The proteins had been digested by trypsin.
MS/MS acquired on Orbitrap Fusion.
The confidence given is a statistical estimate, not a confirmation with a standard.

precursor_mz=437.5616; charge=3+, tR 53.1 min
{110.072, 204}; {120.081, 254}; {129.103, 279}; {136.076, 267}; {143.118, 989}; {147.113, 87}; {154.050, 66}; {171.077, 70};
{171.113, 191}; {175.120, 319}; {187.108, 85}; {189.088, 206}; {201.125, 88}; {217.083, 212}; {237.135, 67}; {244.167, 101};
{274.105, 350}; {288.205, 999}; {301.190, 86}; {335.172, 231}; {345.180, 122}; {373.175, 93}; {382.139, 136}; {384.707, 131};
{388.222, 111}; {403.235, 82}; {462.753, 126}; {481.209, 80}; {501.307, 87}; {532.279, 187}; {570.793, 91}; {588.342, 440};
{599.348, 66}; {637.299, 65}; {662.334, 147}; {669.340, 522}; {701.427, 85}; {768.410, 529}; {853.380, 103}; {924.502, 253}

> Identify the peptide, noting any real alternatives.
AVSEGVVHEDLR
Confidence: 99%
Competing matches: -

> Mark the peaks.
  110.072 H immonium
  143.118 a2
  171.113 b2
  175.120 y1
  187.108 int. VS
  189.088 int. SE-CO
  217.083 int. SE
  237.135 int. VH
  274.105 int. SEG
  288.205 y2
  335.172 y5(2+)
  373.175 int. VSEG
  382.139 int. HED
  384.707 y6(2+)
  403.235 y3
  462.753 y8(2+)
  481.209 int. VHED
  532.279 y4
  570.793 y10(2+)
  669.340 y5
  768.410 y6
  924.502 y8

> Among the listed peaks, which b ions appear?
b2.

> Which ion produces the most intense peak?
What appears at m/z 288.205 is y2, namely the last 2 residues (LR), charge 1+.

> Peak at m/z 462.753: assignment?
At m/z 462.753 the ion is y8(2+), which denotes the last 8 residues (GVVHEDLR), charge 2+.

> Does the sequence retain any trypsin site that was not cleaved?
Count: 0.